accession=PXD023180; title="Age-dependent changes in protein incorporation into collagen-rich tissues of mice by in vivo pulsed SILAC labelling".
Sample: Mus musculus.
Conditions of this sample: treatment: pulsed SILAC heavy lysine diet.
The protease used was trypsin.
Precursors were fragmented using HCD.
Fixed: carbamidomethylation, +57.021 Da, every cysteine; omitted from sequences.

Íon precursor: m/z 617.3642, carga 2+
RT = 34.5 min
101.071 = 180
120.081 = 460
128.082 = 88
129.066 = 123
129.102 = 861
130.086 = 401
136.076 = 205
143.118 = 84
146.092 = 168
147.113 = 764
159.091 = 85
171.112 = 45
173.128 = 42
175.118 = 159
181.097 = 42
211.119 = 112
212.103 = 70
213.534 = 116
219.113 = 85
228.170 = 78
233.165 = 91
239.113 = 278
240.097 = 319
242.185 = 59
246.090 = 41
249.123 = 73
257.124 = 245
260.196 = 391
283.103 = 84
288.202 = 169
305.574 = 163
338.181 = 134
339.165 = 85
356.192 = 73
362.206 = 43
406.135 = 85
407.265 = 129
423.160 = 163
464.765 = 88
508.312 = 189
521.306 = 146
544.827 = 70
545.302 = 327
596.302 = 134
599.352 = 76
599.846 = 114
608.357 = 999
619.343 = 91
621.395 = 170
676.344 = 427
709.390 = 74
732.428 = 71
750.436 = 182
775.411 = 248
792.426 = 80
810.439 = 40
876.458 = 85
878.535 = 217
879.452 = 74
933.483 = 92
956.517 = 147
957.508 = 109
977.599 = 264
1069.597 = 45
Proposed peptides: {"QQVKEITFLK": "high"}
Mods: none
Molecular formula: C57H96N14O16
Calculated mass: 1232.7129 Da
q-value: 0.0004
Measured neutral mass: 1232.714 Da
Order not shown by the fragments: none
What each peak is: a1 (101.071) | Imm-F (120.081) | y1-H2O (129.102) | y1-NH3 (130.086) | y1 (147.113) | internal VK (228.170) | b2-H2O (239.113) | b2-NH3 (240.097) | y2-H2O (242.185) | internal TF (249.123) | b2 (257.124) | y2 (260.196) | b3-H2O (338.181) | b3-NH3 (339.165) | b3 (356.192) | internal ITF (362.206) | y3 (407.265) | y4 (508.312) | b5-NH3 (596.302) | prec-H2O^2 (608.357) | y5 (621.395) | b6-NH3 (709.390) | y6-H2O (732.428) | y6 (750.436) | b7-NH3 (810.439) | y7 (878.535) | b8-H2O (956.517) | b8-NH3 (957.508) | y8 (977.599) | b9-H2O (1069.597)